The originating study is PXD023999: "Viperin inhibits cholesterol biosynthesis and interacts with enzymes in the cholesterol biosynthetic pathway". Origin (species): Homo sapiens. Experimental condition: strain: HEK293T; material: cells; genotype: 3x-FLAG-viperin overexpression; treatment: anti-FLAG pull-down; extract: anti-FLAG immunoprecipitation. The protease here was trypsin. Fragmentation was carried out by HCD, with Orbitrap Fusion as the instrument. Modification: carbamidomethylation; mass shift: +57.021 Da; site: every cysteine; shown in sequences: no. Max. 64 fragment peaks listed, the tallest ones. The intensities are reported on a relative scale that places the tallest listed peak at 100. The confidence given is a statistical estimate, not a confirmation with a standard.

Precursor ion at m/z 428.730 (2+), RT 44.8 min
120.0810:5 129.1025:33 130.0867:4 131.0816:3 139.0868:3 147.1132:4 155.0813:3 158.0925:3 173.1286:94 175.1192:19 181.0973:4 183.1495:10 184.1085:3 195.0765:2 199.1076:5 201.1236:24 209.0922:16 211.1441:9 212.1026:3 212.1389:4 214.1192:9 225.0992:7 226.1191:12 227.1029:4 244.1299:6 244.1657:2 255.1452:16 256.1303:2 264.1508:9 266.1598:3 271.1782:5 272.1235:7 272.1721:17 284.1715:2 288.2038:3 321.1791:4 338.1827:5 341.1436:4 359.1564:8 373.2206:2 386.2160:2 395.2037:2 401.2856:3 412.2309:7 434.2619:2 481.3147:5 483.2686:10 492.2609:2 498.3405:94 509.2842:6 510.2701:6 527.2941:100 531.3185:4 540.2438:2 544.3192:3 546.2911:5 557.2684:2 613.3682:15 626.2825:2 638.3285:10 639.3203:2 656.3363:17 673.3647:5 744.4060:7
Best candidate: SLEPGTPR
Certainty: 98%
Chemical formula: C36H61N11O13; Calculated mass: 855.4450 Da; Explained intensity: 53%; Bonds covered: 5 of 7; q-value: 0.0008; Source protein: Galactokinase (GALK1, P51570); Protein positions: 98-105; Species: Homo sapiens; Order taken from the database: S1-L2, P4-G5
Peaks accounted for: int(PG) 155.0813; y1-NH3 158.0925; a2 173.1286; y1 175.1192; int(TP-H2O) 181.0973; int(TP) 199.1076; b2 201.1236; int(EP-H2O) 209.0922; int(EP) 227.1029; y2-NH3 255.1452; int(PGT) 256.1303; y5²⁺ 264.1508; y2 272.1721; y3 373.2206; y4-H2O 412.2309; y5-H2O 509.2842; y5-NH3 510.2701; y5 527.2941; y6-H2O 638.3285; y6 656.3363
Likely also present: DKDPILR [z=2] - b2 244.1299; y2 288.2038; b3 359.1564; y3 401.2856; y4 498.3405; y5 613.3682